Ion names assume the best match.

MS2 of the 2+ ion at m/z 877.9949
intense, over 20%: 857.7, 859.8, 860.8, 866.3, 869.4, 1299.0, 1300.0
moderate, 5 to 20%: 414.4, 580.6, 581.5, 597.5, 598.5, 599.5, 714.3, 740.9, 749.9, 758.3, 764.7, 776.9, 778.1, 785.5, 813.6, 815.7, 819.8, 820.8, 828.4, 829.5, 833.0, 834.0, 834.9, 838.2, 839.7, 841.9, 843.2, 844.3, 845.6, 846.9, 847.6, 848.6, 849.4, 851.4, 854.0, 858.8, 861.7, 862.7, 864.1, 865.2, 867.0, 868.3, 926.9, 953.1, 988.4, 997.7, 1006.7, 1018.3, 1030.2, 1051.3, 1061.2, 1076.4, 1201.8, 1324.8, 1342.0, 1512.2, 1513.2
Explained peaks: 414.4: y4, 714.3: y14(2+), 764.7: y15(2+), 869.4: parent-H2O(2+), 997.7: y10, 1201.8: y12, 1299.0: y13, 1300.0: y13 M+1, 1324.8: b13-NH3, 1342.0: b13, 1512.2: b15, 1513.2: b15 M+1
Peptide: VQTKPGFANGLLDGLPK
How sure: 99%
Chemical formula: C80H131N21O23 | Monoisotopic mass: 1753.9727 Da | Error: +1.5 ppm | Cleavages seen: 7 of 16 | Measured neutral mass: 1753.975 Da

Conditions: Derived from Selaginella moellendorffii. The sample: run type: fraction series; material: green tissue; extract: native protein extract, size exclusion chromatography; fraction: SEC fraction 20. Proteolysis: trypsin. Data acquired on Orbitrap Fusion Lumos. Fragments were measured at unit resolution, so match them within 0.5 m/z.